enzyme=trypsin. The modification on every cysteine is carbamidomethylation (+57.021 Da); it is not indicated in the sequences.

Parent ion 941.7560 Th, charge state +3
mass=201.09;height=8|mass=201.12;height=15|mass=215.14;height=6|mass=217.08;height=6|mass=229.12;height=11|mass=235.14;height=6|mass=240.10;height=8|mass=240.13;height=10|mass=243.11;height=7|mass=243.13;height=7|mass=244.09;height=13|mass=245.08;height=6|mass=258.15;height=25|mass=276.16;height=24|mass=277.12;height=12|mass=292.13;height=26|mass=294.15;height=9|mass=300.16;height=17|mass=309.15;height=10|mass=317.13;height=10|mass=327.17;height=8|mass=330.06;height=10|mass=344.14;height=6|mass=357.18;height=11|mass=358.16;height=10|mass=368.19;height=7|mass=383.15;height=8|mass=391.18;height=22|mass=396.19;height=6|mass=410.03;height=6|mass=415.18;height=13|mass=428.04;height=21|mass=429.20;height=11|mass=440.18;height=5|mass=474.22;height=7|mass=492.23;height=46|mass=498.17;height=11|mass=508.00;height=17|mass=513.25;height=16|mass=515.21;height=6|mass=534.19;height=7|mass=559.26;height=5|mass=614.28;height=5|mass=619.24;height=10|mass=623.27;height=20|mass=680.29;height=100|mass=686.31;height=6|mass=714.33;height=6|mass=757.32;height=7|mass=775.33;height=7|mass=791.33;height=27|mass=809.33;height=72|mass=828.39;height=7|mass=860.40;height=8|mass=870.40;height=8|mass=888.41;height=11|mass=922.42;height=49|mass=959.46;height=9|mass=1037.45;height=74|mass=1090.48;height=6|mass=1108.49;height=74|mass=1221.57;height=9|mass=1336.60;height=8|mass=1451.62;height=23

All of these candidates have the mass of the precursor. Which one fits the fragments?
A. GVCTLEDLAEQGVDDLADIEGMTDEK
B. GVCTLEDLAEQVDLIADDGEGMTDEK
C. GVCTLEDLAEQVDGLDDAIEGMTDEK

A, namely GVCTLEDLAEQGVDDLADIEGMTDEK. b and y ions matched to peaks: 16 for A, 10 for B and 13 for C.

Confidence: 0.99
Ions assigned: [(276.16, "y2"), (391.18, "y3"), (492.23, "y4"), (623.27, "y5"), (680.29, "y6"), (809.33, "y7"), (922.42, "y8"), (1037.45, "y9"), (1108.49, "y10"), (1221.57, "y11"), (1336.60, "y12"), (1451.62, "y13"), (317.13, "b3"), (775.33, "b7"), (888.41, "b8"), (959.46, "b9"), (258.15, "y2-H2O"), (474.22, "y4-H2O"), (791.33, "y7-H2O"), (1090.48, "y10-H2O"), (513.25, "b5-H2O"), (757.32, "b7-H2O"), (870.40, "b8-H2O"), (201.09, "internal AE"), (201.12, "internal DL-CO"), (215.14, "internal TL"), (217.08, "internal TD"), (229.12, "internal DL"), (243.13, "internal LE"), (245.08, "internal ED"), (300.16, "internal DLA"), (344.14, "internal DDL"), (358.16, "internal LED"), (415.18, "internal DDLA"), (429.20, "internal EDLA")]